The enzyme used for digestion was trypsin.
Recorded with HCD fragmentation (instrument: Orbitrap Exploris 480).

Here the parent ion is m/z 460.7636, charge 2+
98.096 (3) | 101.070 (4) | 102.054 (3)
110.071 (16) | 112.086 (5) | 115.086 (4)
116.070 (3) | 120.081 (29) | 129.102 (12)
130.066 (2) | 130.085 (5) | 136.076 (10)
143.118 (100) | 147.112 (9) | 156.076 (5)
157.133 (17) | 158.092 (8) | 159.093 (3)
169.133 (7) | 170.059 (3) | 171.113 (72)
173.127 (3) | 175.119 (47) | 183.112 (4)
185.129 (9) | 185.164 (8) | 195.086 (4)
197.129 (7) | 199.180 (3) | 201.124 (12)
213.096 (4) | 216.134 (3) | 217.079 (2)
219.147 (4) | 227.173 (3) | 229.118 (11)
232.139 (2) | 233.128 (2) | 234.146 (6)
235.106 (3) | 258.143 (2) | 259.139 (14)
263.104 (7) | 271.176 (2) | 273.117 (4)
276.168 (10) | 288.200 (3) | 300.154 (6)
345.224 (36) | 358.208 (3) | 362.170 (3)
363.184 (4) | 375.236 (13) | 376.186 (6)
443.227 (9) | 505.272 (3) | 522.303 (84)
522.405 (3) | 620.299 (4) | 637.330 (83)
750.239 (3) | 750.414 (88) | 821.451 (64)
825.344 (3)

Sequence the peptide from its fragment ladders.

The 2+ precursor ion, m/z 460.7636, has neutral mass 919.513 Da.

y ladder from the C-terminus, baseline water + proton = 19.018:
y1 175.119: +156.101 = R
y2 276.168: +101.049 = T
y3 375.236: +99.068 = V
y4 522.303: +147.067 = F
y5 637.330: +115.027 = D
y6 750.414: +113.084 = L/I
y7 821.451: +71.037 = A
Whole peptide (MH+) minus the last y ion: 99.07 = V

The matched peptide reads VALDFVTR and has a calculated mass of 919.513 Da. The mass differences alone cannot distinguish L from I.

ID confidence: confident, 99%
Fragment matches:
175.119	y1
276.168	y2
375.236	y3
522.303	y4
637.330	y5
750.414	y6
821.451	y7
171.113	b2
158.092	y1-NH3
259.139	y2-NH3
358.208	y3-NH3
505.272	y4-NH3
620.299	y5-NH3
143.118	a2
157.133	int. AL-CO
173.127	int. VT-CO
183.112	int. VT-H2O
185.129	int. AL
201.124	int. VT
229.118	int. LD
235.106	int. DF-CO
263.104	int. DF
300.154	int. ALD
362.170	int. DFV
376.186	int. LDF
112.086	imm R-NH3
120.081	imm F